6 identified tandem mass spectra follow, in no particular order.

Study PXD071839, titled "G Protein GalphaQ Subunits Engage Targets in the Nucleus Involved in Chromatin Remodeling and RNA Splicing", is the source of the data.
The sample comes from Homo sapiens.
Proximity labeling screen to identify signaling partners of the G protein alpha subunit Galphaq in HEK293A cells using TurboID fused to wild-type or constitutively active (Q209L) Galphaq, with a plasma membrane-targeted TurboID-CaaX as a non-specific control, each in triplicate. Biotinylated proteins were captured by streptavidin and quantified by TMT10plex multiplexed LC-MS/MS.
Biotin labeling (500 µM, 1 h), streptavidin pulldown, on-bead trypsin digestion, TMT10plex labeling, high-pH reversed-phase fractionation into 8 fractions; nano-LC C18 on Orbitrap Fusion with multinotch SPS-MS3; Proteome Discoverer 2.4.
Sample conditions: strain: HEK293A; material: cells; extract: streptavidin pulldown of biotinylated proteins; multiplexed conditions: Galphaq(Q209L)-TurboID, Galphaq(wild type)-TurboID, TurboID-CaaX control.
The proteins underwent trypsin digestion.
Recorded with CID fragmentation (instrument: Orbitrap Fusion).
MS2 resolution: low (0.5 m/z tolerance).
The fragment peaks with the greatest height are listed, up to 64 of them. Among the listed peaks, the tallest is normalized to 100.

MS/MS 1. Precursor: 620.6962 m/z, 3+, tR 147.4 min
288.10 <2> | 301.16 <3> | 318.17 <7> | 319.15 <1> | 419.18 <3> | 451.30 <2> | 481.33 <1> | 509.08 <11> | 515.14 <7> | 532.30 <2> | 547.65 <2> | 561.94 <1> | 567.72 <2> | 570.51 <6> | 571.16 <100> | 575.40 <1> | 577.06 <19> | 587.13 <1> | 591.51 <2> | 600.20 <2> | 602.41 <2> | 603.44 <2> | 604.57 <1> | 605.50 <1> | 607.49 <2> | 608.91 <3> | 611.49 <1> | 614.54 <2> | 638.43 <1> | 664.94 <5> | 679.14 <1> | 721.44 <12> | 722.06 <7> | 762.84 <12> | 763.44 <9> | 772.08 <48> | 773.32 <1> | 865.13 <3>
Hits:
1. [TMTpro]-LDK[TMTpro]ESFLTWL: 0.99
Annotated peaks:
318.17,y2
419.18,y3
532.30,y4
721.44,b7 2+
772.08,b8 2+
865.13,b9 2+
762.84,b8-H2O 2+

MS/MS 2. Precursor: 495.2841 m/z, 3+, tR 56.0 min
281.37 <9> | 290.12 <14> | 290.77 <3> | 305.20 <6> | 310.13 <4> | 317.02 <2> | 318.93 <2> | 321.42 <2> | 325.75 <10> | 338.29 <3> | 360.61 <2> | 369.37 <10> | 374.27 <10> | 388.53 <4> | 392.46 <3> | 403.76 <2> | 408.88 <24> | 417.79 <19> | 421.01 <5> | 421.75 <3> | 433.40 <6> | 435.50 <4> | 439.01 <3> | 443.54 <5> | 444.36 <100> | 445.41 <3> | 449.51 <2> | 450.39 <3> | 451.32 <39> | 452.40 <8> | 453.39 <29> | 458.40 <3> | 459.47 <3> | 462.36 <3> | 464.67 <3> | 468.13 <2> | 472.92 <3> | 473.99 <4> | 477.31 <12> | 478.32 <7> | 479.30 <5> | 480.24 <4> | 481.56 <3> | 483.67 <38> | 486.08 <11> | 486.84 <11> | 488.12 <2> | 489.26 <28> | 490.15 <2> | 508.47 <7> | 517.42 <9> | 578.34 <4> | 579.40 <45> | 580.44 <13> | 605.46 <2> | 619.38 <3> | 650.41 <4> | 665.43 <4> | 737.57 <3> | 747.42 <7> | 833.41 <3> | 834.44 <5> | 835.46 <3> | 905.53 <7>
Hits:
1. [TMTpro]-GQEQSAQK[TMTpro]: 0.99
Annotated peaks:
451.32,y1
579.40,y2
290.12,y2 2+
650.41,y3
325.75,y3 2+
737.57,y4
369.37,y4 2+
619.38,b3
747.42,b4
374.27,b4 2+
834.44,b5
417.79,b5 2+
905.53,b6
453.39,b6 2+
517.42,b7 2+
408.88,b5-H2O 2+
444.36,b6-H2O 2+
462.36,a2
452.40,y1 M+1
580.44,y2 M+1
835.46,b5 M+1

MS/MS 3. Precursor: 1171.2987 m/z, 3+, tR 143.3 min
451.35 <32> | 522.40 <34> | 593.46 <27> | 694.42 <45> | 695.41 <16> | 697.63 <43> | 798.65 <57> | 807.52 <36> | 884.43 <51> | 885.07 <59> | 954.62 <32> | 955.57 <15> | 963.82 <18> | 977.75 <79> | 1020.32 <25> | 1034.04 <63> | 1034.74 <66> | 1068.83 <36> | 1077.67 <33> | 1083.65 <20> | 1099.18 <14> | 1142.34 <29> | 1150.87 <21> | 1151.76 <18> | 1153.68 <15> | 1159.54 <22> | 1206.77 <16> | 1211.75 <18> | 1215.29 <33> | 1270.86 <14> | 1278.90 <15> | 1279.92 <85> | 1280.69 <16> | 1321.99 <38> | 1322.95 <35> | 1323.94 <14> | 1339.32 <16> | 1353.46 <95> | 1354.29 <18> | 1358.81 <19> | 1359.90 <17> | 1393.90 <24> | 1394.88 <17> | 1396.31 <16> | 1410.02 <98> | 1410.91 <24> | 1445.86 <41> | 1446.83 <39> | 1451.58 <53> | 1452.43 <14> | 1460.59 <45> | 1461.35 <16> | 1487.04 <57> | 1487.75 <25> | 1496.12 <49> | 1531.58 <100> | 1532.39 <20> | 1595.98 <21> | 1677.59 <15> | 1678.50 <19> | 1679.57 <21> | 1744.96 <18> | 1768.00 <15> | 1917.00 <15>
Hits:
1. [TMTpro]-K[TMTpro]LISEVDSDGDGEISFQEFLTAAK[TMTpro]: 0.99
Annotated peaks:
451.35,y1
522.40,y2
593.46,y3
694.42,y4
807.52,y5
954.62,y6
1083.65,y7
1211.75,y8
1358.81,y9
1445.86,y10
1744.96,y13
1917.00,y15
963.82,b3
1278.90,b6
1393.90,b7
697.63,b7 2+
1595.98,b9
798.65,b9 2+
1768.00,b11
884.43,b11 2+
977.75,b13 2+
1034.04,b14 2+
1077.67,b15 2+
1215.29,b17 2+
1279.92,b18 2+
1353.46,b19 2+
1410.02,b20 2+
1460.59,b21 2+
1496.12,b22 2+
1531.58,b23 2+
1068.83,b15-H2O 2+
1142.34,b16-H2O 2+
1270.86,b18-H2O 2+
695.41,y4 M+1
955.57,y6 M+1
1359.90,y9 M+1
1394.88,b7 M+1
1446.83,y10 M+1

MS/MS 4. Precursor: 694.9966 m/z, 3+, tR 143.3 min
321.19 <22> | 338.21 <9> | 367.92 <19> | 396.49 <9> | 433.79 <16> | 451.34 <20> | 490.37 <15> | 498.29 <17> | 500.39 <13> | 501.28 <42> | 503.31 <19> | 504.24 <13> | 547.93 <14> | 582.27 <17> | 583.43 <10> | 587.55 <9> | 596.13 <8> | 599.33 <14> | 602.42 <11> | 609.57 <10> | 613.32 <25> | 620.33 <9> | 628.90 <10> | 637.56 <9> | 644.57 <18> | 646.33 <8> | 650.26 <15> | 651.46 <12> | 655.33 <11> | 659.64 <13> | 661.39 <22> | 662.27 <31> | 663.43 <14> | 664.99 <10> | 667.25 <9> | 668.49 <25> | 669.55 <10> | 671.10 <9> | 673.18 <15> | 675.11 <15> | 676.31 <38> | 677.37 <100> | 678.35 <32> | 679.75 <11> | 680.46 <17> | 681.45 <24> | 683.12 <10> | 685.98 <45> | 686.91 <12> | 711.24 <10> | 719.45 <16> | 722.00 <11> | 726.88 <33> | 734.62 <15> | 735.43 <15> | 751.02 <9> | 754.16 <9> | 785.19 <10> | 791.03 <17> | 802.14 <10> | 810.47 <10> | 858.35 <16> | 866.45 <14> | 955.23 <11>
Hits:
1. [TMTpro]-GEDIFLDMFEDEYR: 0.90
Annotated peaks:
338.21,y2
582.27,y4
711.24,y5
858.35,y6
609.57,y9 2+
683.12,y10 2+
719.45,b4
866.45,b5
547.93,b7 2+
613.32,b8 2+
955.23,b13 2+

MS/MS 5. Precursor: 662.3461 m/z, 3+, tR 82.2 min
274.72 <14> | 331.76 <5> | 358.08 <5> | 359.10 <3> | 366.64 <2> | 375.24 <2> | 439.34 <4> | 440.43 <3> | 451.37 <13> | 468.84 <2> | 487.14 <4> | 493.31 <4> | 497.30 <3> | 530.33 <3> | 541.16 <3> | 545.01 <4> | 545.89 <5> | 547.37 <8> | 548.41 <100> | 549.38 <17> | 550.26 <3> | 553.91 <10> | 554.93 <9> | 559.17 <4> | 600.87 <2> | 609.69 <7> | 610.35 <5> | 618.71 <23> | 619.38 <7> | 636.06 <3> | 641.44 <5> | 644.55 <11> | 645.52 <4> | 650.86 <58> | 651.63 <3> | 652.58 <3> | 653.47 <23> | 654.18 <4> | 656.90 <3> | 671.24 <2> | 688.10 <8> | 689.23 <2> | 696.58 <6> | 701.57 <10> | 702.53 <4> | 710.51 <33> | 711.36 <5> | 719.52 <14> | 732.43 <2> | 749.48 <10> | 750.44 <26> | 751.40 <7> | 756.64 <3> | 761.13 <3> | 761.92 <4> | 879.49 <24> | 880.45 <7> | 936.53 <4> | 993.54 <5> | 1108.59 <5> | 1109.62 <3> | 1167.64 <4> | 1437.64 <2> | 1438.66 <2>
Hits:
1. [TMTpro]-GMGTVEGGDQSNPK[TMTpro]: 0.99
Annotated peaks:
451.37,y1
548.41,y2
274.72,y2 2+
331.76,y3 2+
749.48,y4
375.24,y4 2+
439.34,y5 2+
553.91,y8 2+
493.31,b2
750.44,b5
879.49,b6
936.53,b7
468.84,b7 2+
993.54,b8
1108.59,b9
1437.64,b12
719.52,b12 2+
644.55,y3-H2O
653.47,b11-H2O 2+
710.51,b12-H2O 2+
618.71,b10 2+ or y9 2+
549.38,y2 M+1
751.40,b5 M+1
880.45,b6 M+1
1109.62,b9 M+1
1438.66,b12 M+1

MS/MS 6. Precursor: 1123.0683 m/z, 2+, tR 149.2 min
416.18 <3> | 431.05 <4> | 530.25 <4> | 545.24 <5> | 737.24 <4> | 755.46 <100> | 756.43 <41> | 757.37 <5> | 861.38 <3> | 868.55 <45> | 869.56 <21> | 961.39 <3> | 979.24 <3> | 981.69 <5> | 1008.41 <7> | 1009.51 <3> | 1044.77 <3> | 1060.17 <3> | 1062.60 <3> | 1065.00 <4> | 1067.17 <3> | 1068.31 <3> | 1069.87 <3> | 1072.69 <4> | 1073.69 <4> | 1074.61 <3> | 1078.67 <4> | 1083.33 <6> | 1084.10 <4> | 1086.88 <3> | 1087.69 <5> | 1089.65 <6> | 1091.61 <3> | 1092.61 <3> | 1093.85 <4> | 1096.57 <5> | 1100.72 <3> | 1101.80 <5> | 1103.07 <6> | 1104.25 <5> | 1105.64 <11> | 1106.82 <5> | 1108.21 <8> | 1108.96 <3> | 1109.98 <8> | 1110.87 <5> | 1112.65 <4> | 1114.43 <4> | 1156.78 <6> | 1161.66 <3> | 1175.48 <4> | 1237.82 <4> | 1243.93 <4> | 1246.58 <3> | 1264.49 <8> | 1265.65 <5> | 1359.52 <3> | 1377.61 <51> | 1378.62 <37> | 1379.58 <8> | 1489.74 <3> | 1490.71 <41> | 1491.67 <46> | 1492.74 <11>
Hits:
1. [Acetyl]-MDAAVTDDFQQILPIEQLR: 0.99
Annotated peaks:
416.18,y3
545.24,y4
755.46,y6
868.55,y7
981.69,y8
1237.82,y10
530.25,b5
861.38,b8
1008.41,b9
1264.49,b11
1377.61,b12
1490.71,b13
1091.61,y9-H2O
1246.58,b11-H2O
1359.52,b12-H2O
756.43,y6 M+1
869.56,y7 M+1
1009.51,b9 M+1
1265.65,b11 M+1
1378.62,b12 M+1
1491.67,b13 M+1